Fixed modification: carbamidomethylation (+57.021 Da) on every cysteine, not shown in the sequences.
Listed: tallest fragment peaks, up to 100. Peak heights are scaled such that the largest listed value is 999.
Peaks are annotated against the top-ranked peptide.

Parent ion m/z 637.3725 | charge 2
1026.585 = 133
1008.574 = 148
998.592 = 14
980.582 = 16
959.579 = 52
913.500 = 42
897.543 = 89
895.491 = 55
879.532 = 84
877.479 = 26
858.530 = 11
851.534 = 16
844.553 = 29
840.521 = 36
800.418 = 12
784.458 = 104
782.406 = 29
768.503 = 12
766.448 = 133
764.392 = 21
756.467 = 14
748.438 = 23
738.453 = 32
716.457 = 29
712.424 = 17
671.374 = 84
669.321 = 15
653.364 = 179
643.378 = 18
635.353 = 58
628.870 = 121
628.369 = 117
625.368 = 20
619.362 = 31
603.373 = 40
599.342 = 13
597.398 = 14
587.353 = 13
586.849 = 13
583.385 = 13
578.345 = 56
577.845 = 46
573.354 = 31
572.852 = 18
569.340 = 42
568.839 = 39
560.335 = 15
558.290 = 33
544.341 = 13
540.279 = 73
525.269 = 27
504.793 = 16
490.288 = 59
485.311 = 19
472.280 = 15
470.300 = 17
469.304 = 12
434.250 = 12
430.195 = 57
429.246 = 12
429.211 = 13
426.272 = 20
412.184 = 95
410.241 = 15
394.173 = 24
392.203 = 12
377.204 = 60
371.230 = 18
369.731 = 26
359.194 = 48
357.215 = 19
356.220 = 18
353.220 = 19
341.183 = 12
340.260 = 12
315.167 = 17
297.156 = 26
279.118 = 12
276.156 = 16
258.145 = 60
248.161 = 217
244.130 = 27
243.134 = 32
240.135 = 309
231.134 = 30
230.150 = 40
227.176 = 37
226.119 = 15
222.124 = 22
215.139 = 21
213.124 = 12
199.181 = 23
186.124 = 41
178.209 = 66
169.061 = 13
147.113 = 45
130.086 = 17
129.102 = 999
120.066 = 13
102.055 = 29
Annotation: 147.113 -> y1 +K, 248.161 -> y2 +T, 377.204 -> y3 +E, 490.288 -> y4 +L, 603.373 -> y5 +I, 671.374 -> b6, 784.458 -> b7 +I, 897.543 -> b8 +L, 1026.585 -> b9 +E, 129.102 -> y1-H2O, 130.086 -> y1-NH3, 230.150 -> y2-H2O, 231.134 -> y2-NH3, 359.194 -> y3-H2O, 472.280 -> y4-H2O, 653.364 -> b6-H2O, 766.448 -> b7-H2O, 879.532 -> b8-H2O, 1008.574 -> b9-H2O, 504.793 -> b9-H2O^2+, 643.378 -> a6, 756.467 -> a7, 998.592 -> a9, 628.369 -> precursor-H2O^2+, 356.220 -> internal-ILE, 102.055 -> imm. E, 628.870 -> precursor-H2O^2+ iso1
Possible sequences:
* N[+0.9840]EKKLGILETK, favoured, 70%
* N[+0.9840]EKKGLILETK, outside chance, 25%
Neutral mass: 1272.730 Da

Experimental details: The specimen is from Borreliella burgdorferi. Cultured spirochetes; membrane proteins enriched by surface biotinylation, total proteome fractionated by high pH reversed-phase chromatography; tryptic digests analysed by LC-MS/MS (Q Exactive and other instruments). Sample details: run type: fraction series; strain: B31-5A4; extract: total proteome, high pH reversed-phase fractionation; fraction: fraction 10.